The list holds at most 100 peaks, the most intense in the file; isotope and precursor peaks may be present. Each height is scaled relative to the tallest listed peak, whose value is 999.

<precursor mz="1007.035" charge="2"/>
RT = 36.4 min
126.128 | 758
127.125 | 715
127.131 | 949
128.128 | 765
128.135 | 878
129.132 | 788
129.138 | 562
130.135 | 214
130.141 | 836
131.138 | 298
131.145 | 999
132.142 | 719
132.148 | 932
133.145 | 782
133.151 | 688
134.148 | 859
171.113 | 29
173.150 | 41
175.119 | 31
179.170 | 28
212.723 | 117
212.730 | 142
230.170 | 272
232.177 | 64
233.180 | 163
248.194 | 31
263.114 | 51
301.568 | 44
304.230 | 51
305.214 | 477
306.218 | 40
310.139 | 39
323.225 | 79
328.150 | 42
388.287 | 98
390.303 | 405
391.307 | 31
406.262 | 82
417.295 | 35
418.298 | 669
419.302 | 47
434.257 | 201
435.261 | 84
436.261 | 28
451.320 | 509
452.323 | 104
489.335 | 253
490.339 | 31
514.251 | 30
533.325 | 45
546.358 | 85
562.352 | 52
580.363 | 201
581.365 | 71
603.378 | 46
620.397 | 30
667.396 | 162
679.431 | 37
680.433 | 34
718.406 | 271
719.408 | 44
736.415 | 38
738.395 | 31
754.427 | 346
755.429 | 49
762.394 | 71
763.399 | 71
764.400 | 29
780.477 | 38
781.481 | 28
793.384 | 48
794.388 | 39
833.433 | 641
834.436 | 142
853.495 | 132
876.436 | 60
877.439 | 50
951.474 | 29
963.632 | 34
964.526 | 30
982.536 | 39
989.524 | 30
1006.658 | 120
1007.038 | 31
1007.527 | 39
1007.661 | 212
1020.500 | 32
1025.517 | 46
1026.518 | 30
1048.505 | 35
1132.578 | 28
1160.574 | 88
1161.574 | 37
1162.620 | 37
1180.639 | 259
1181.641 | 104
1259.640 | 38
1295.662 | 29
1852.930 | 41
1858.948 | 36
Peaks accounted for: 451.320 -> y1 +K[+304.2071], 580.363 -> y2 +E, 667.396 -> y3 +S, 754.427 -> y4 +S, 853.495 -> y5 +V, 982.536 -> y6 +E, 1180.639 -> y8 +PT, 1295.662 -> y9 +D, 418.298 -> b1 +[+304.2071]-I, 489.335 -> b2 +A, 546.358 -> b3 +G, 603.378 -> b4 +G, 718.406 -> b5 +D, 833.433 -> b6 +D, 1160.574 -> b9 +PTE, 1259.640 -> b10 +V, 562.352 -> y2-H2O, 736.415 -> y4-H2O, 964.526 -> y6-H2O, 1162.620 -> y8-H2O, 390.303 -> a1, 1132.578 -> a9, 1007.038 -> prec++, 310.139 -> int PTE-H2O, 328.150 -> int PTE, 514.251 -> int PTEVS, 305.214 -> tag ion, 126.128 -> tag reporter, 127.125 -> tag reporter, 127.131 -> tag reporter, 128.128 -> tag reporter, 128.135 -> tag reporter, 129.132 -> tag reporter, 129.138 -> tag reporter, 130.135 -> tag reporter, 130.141 -> tag reporter, 131.138 -> tag reporter, 131.145 -> tag reporter, 132.142 -> tag reporter, 132.148 -> tag reporter, 133.145 -> tag reporter, 133.151 -> tag reporter, 134.148 -> tag reporter, 306.218 -> tag ion 13C, 391.307 -> a1 13C, 419.302 -> b1 13C, 452.323 -> y1 13C, 490.339 -> b2 13C, 581.365 -> y2 13C, 719.408 -> b5 13C, 755.429 -> y4 13C, 834.436 -> b6 13C, 1161.574 -> b9 13C, 1181.641 -> y8 13C
Sequences that fit:
- [+304.2071]-IAGGDDPTEVSSEK[+304.2071], 0.99
Molecular formula: C73[13C]14H143N17[15N]4O32
Monoisotopic mass: 2012.0559 Da
Share of listed intensity explained: 85%
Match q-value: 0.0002
Protein match: Kinesin family member 13B (Kif13b, A0ABK0LK29)
Organism: Rattus norvegicus
Precursor neutral mass: 2012.055 Da
Stretches of unproven order: P7-T8

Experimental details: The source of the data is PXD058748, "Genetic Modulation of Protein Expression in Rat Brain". The biological material was derived from Rattus norvegicus. Experimental condition: material: whole brain. Proteolysis: trypsin. The mass spectrometer used was Orbitrap Fusion, with HCD as the fragmentation method.